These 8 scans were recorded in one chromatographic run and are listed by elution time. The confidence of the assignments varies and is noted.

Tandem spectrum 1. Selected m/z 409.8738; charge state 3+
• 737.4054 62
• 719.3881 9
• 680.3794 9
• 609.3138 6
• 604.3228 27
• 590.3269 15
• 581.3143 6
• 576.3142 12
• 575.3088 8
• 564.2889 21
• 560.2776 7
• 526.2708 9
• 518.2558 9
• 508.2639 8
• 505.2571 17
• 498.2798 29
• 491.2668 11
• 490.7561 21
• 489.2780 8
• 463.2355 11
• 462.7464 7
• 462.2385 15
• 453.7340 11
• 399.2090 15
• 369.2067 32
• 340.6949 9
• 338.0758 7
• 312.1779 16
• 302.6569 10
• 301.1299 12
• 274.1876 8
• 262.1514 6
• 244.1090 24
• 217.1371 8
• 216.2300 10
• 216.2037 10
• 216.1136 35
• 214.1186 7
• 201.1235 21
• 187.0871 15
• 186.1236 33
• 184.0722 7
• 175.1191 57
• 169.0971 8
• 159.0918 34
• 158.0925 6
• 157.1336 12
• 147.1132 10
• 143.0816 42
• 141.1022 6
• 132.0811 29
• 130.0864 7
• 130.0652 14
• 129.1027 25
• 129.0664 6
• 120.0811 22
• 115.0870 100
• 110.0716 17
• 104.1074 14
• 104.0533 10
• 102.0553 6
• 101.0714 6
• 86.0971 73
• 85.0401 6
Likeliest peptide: FLMALHDHSR via the M+1 peak
How sure: 30%
Other candidates: QAGWGVMVSHR [25%]
What each peak is, assuming the first:
m/z 86.0971: L/I immonium
m/z 104.0533: M immonium
m/z 110.0716: H immonium
m/z 120.0811: F immonium
m/z 158.0925: y1-NH3
m/z 175.1191: y1
m/z 262.1514: y2
m/z 399.2090: y3
m/z 463.2355: b4
m/z 576.3142: b5

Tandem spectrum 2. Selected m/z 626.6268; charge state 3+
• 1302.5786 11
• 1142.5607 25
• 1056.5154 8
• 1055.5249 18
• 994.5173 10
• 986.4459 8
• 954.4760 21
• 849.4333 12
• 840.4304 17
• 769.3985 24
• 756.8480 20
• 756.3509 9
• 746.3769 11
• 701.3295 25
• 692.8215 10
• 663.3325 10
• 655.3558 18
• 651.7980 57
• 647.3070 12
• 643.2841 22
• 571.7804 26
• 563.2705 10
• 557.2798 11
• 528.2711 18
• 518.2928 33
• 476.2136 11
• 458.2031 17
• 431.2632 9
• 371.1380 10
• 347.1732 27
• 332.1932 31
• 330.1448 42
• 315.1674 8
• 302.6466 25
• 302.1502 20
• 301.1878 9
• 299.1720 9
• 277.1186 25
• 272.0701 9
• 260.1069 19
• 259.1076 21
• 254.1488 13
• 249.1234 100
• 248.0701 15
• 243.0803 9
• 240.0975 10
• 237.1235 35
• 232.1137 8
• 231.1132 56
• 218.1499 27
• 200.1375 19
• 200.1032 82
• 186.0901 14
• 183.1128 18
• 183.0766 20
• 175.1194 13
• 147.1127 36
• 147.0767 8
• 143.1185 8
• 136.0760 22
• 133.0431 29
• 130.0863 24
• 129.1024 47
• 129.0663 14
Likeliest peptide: EFAQVC[Carbamidomethyl]STNANHSVNAK via the M+1 peak
How sure: 99%
Molecular formula: C77H121N25O28S | Calculated monoisotopic mass: 1875.8534 Da | Cleavages seen: 14 of 16 | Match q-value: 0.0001
What each peak is:
m/z 129.1024: y1-H2O
m/z 130.0863: y1-NH3
m/z 133.0431: C(cam) immonium
m/z 147.1127: y1
m/z 200.1032: int. AQ
m/z 200.1375: y2-H2O
m/z 218.1499: y2
m/z 232.1137: int. VC[Carbamidomethyl]-CO
m/z 248.0701: int. C[Carbamidomethyl]S
m/z 249.1234: a2
m/z 259.1076: b2-H2O
m/z 260.1069: int. VC[Carbamidomethyl]
m/z 277.1186: b2
m/z 299.1720: int. AQV
m/z 315.1674: y3-NH3
m/z 330.1448: b3-H2O
m/z 332.1932: y3
m/z 347.1732: int. FAQ
m/z 431.2632: y4
m/z 458.2031: b4-H2O
m/z 476.2136: b4
m/z 518.2928: y5
m/z 528.2711: y10 2+
m/z 557.2798: b5-H2O
m/z 563.2705: y11-NH3 2+
m/z 571.7804: y11 2+
m/z 643.2841: y12-NH3 2+
m/z 651.7980: y12 2+
m/z 655.3558: y6
m/z 692.8215: y13-NH3 2+
m/z 701.3295: y13 2+
m/z 756.3509: y14-H2O 2+
m/z 756.8480: y14-NH3 2+
m/z 769.3985: y7
m/z 840.4304: y8
m/z 954.4760: y9
m/z 1055.5249: y10
m/z 1142.5607: y11
m/z 1302.5786: y12

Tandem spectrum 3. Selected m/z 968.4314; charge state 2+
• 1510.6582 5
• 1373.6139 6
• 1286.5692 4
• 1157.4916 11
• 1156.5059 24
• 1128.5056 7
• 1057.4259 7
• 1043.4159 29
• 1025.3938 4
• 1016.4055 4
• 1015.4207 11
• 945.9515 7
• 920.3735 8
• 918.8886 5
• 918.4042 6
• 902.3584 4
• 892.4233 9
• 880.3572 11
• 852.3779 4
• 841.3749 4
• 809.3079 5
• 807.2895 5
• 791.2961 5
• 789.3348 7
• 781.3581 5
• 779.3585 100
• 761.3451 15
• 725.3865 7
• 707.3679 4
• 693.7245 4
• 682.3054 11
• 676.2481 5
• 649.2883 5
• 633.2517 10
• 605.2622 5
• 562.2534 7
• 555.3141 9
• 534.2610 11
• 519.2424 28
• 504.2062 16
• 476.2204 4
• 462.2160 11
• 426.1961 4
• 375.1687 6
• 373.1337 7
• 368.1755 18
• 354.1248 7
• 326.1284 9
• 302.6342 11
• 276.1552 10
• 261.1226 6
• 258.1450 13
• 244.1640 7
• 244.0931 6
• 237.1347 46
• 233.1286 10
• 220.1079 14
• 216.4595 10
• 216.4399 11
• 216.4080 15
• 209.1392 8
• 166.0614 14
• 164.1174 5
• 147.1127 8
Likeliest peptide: VHMGHSC[Carbamidomethyl]AYIPYGGEEK via the M+1 peak
How sure: 99%
Molecular formula: C84H123N23O26S2 | Calculated monoisotopic mass: 1933.8451 Da | Cleavages seen: 15 of 16 | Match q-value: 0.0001 | Taxon: Echinococcus multilocularis
What each peak is:
m/z 147.1127: y1
m/z 209.1392: a2
m/z 233.1286: int. PY-CO
m/z 237.1347: b2
m/z 244.0931: int. GGE
m/z 258.1450: y2-H2O
m/z 261.1226: int. PY
m/z 276.1552: y2
m/z 326.1284: int. HMG
m/z 368.1755: b3
m/z 373.1337: int. GGEE
m/z 375.1687: int. PYGG
m/z 462.2160: y4
m/z 504.2062: int. PYGGE
m/z 519.2424: y5
m/z 534.2610: a5
m/z 562.2534: b5
m/z 633.2517: int. PYGGEE
m/z 649.2883: b6
m/z 682.3054: y6
m/z 761.3451: y7-H2O
m/z 779.3585: y7
m/z 791.2961: b7-H2O
m/z 809.3079: b7
m/z 880.3572: b8
m/z 918.4042: y16 2+
m/z 1015.4207: a9
m/z 1025.3938: b9-H2O
m/z 1043.4159: b9
m/z 1128.5056: a10
m/z 1156.5059: b10
m/z 1286.5692: y11
m/z 1373.6139: y12
m/z 1510.6582: y13

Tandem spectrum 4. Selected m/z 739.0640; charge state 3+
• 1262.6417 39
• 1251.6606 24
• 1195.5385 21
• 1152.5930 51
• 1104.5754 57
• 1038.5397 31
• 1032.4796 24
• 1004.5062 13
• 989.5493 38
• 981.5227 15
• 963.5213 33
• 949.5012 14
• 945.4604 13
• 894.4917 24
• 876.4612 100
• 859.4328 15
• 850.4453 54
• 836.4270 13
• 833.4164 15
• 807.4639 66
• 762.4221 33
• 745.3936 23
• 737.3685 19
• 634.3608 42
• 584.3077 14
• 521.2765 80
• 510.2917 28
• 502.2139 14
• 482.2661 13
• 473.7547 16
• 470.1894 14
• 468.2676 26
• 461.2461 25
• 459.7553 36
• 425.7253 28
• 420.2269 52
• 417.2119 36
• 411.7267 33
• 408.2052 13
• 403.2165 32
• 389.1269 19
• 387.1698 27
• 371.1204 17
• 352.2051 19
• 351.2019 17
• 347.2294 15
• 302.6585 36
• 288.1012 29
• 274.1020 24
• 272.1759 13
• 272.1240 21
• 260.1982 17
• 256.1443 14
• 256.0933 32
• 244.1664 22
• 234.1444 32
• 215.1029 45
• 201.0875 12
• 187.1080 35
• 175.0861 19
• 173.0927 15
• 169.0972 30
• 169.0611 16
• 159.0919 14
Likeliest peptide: HKLEDNLLVNGSSPSLYISK via the M+1 peak
How sure: 99%
Molecular formula: C98H160N26O32 | Calculated monoisotopic mass: 2213.1692 Da | Cleavages seen: 11 of 19 | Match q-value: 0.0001 | Taxon: Echinococcus multilocularis
What each peak is:
m/z 234.1444: y2
m/z 272.1240: int. SSP
m/z 347.2294: y3
m/z 417.2119: b7-NH3 2+
m/z 425.7253: b7 2+
m/z 473.7547: b8-NH3 2+
m/z 482.2661: b8 2+
m/z 510.2917: y4
m/z 737.3685: b6
m/z 807.4639: y7
m/z 833.4164: b7-NH3
m/z 850.4453: b7
m/z 894.4917: y8
m/z 963.5213: b8
m/z 981.5227: y9
m/z 1038.5397: y10
m/z 1152.5930: y11
m/z 1251.6606: y12

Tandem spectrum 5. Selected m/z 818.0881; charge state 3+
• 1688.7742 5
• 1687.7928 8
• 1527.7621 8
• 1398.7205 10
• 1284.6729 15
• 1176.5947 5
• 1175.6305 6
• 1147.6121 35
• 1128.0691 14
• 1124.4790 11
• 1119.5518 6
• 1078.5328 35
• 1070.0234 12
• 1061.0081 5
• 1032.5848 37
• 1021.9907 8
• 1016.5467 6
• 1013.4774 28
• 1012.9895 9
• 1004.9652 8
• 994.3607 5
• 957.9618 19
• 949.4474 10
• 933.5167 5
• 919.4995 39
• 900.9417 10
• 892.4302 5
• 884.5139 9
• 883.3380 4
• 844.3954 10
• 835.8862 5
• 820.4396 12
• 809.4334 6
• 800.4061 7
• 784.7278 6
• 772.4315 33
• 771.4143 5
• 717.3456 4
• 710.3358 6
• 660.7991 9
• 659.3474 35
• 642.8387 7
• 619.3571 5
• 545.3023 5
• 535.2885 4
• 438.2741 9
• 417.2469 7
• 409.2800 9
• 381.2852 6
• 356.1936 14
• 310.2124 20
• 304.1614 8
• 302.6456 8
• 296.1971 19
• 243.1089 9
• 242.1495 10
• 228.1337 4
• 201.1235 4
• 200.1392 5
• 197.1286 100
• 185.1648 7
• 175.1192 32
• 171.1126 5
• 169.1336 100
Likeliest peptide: VPVLQNLC[Carbamidomethyl]ENHDLFINQIER via the M+1 peak
How sure: 99%
Molecular formula: C107H171N31O33S | Calculated monoisotopic mass: 2450.2376 Da | Cleavages seen: 19 of 19 | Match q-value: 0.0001 | Taxon: Echinococcus multilocularis
What each peak is:
m/z 169.1336: a2
m/z 175.1192: y1
m/z 197.1286: b2
m/z 200.1392: int. NL-CO
m/z 228.1337: int. NL
m/z 242.1495: int. LQ
m/z 243.1089: int. QN
m/z 296.1971: b3
m/z 304.1614: y2
m/z 310.2124: int. PVL
m/z 356.1936: int. LQN
m/z 381.2852: a4
m/z 409.2800: b4
m/z 417.2469: y3
m/z 438.2741: int. PVLQ
m/z 545.3023: y4
m/z 642.8387: y10 2+
m/z 659.3474: y5
m/z 710.3358: b12 2+
m/z 772.4315: y6
m/z 784.7278: y19 3+
m/z 835.8862: y13-NH3 2+
m/z 844.3954: y13 2+
m/z 892.4302: y14-NH3 2+
m/z 900.9417: y14 2+
m/z 919.4995: y7
m/z 949.4474: y15-NH3 2+
m/z 957.9618: y15 2+
m/z 1012.9895: y16-H2O 2+
m/z 1013.4774: y16-NH3 2+
m/z 1021.9907: y16 2+
m/z 1032.5848: y8
m/z 1070.0234: y17-NH3 2+
m/z 1078.5328: y17 2+
m/z 1119.5518: y18-NH3 2+
m/z 1128.0691: y18 2+
m/z 1147.6121: y9
m/z 1176.5947: y19 2+
m/z 1284.6729: y10
m/z 1398.7205: y11
m/z 1527.7621: y12
m/z 1687.7928: y13

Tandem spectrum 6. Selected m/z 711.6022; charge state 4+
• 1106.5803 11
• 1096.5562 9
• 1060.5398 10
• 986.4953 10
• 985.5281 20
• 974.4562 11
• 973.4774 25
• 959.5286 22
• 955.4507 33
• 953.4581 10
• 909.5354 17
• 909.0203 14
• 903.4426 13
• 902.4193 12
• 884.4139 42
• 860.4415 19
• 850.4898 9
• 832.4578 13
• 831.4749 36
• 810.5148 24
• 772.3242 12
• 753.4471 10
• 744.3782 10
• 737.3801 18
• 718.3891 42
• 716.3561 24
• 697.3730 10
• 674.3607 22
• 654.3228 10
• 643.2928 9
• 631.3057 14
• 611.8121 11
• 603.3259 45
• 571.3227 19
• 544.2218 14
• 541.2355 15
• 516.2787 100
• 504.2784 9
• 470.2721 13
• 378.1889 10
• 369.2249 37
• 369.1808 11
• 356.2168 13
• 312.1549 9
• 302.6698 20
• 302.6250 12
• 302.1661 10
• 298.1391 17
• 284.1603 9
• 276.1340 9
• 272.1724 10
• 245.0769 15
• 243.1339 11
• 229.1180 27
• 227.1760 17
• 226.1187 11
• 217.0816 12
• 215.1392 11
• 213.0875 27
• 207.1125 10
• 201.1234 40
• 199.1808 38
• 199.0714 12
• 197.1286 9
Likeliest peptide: ESADRLTEALEDYQHVLQLDPSNAK via the M+1 peak
How sure: 90%
Molecular formula: C121H192N34O45 | Calculated monoisotopic mass: 2841.3781 Da | Cleavages seen: 6 of 24 | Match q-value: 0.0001 | Taxon: Echinococcus multilocularis
What each peak is:
m/z 199.0714: b2-H2O
m/z 201.1234: y2-NH3
m/z 217.0816: b2
m/z 378.1889: b7-H2O 2+
m/z 516.2787: y5
m/z 541.2355: b5-H2O
m/z 631.3057: y6
m/z 654.3228: b6-H2O
m/z 744.3782: y7
m/z 884.4139: b8-H2O
m/z 902.4193: b8
m/z 955.4507: b9-H2O
m/z 985.5281: y9

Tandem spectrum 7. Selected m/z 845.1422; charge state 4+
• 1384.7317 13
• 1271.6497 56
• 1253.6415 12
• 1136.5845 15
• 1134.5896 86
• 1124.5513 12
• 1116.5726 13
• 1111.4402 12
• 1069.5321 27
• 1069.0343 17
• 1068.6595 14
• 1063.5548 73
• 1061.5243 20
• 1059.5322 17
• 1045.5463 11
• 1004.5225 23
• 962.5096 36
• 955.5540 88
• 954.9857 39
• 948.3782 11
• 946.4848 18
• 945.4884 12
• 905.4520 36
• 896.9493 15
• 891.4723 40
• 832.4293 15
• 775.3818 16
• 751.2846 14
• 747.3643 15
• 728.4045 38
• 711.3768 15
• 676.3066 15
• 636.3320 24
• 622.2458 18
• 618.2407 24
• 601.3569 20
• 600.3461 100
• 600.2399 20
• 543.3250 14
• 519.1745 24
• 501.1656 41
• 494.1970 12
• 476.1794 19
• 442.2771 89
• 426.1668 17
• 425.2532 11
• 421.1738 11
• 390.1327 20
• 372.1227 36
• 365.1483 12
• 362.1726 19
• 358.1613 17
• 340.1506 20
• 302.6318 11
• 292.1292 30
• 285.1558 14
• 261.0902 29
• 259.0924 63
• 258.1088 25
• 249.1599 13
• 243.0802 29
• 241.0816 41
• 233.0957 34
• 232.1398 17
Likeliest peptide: EMEEVESNYQEVVFDYLHATAYQGTPLGR via the M+2 peak
How sure: 80%
Other candidates: EMEEVESN[Deamidated]YQEVVFDYLHATAYQGTPLGR via the M+1 peak [15%]
Taxon: Echinococcus multilocularis
What each peak is, assuming the first:
m/z 232.1398: y2
m/z 233.0957: a2
m/z 241.0816: int. EE-H2O
m/z 243.0802: b2-H2O
m/z 258.1088: int. QE
m/z 259.0924: int. EE
m/z 261.0902: b2
m/z 292.1292: int. YQ
m/z 340.1506: int. EEV-H2O
m/z 358.1613: int. EEV
m/z 362.1726: int. VFD
m/z 365.1483: int. SNY
m/z 372.1227: b3-H2O
m/z 390.1327: b3
m/z 421.1738: int. YQE
m/z 425.2532: y4-NH3
m/z 426.1668: int. FDY
m/z 442.2771: y4
m/z 501.1656: b4-H2O
m/z 519.1745: b4
m/z 543.3250: y5
m/z 600.2399: b5-H2O
m/z 600.3461: y6
m/z 618.2407: b5
m/z 636.3320: y12 2+
m/z 711.3768: y7-NH3
m/z 728.4045: y7
m/z 747.3643: y26 4+
m/z 891.4723: y8
m/z 905.4520: y16 2+
m/z 945.4884: y9-NH3
m/z 946.4848: y9-NH3 isotope
m/z 954.9857: y17 2+
m/z 962.5096: y9
m/z 1004.5225: y18 2+
m/z 1045.5463: y10-H2O
m/z 1063.5548: y10
m/z 1069.0343: y19 2+
m/z 1069.5321: y19 2+ isotope
m/z 1116.5726: y11-H2O
m/z 1124.5513: y20-NH3 2+
m/z 1134.5896: y11
m/z 1253.6415: y12-H2O
m/z 1271.6497: y12
m/z 1384.7317: y13

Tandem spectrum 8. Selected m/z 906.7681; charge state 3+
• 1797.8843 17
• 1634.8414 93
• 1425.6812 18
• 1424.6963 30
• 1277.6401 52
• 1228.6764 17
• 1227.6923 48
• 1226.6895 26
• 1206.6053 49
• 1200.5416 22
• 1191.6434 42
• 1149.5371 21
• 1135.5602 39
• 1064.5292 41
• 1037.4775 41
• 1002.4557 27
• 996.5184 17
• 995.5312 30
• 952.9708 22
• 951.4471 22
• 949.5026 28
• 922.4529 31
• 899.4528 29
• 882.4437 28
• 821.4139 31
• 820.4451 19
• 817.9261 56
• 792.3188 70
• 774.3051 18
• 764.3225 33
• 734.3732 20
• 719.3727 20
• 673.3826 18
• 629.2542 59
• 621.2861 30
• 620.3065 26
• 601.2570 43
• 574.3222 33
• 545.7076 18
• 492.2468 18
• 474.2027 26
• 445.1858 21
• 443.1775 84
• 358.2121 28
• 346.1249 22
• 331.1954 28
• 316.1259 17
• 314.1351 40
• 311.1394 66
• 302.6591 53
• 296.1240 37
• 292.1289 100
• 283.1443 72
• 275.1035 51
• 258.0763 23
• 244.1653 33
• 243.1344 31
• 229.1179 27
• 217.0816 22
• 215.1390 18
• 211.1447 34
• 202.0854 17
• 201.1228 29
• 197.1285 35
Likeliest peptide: YQPSEEWYPLFAAADEFVKDSPK via the M+1 peak
How sure: 99%
Molecular formula: C128H177N27O39 | Calculated monoisotopic mass: 2716.2697 Da | Cleavages seen: 14 of 22 | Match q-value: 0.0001 | Taxon: Echinococcus multilocularis
What each peak is:
m/z 244.1653: y2
m/z 275.1035: b2-NH3
m/z 292.1289: b2
m/z 296.1240: int. PSE-H2O
m/z 314.1351: int. PSE
m/z 331.1954: y3
m/z 346.1249: int. SEE
m/z 358.2121: int. PLF
m/z 443.1775: int. PSEE
m/z 574.3222: y5
m/z 629.2542: int. PSEEW
m/z 673.3826: y6
m/z 792.3188: int. PSEEWY
m/z 817.9261: y15 2+
m/z 820.4451: y7
m/z 899.4528: y16 2+
m/z 949.5026: y8
m/z 1064.5292: y9
m/z 1135.5602: y10
m/z 1206.6053: y11
m/z 1277.6401: y12
m/z 1424.6963: y13
m/z 1634.8414: y15
m/z 1797.8843: y16

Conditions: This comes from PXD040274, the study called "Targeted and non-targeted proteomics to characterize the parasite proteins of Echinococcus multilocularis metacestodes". Sample from Echinococcus multilocularis. The sample: material: metacestode vesicle tissue; method: nanoLC C18, Q Exactive, data-dependent label-free. Digestion protease: trypsin. The peptide ions were fragmented by HCD.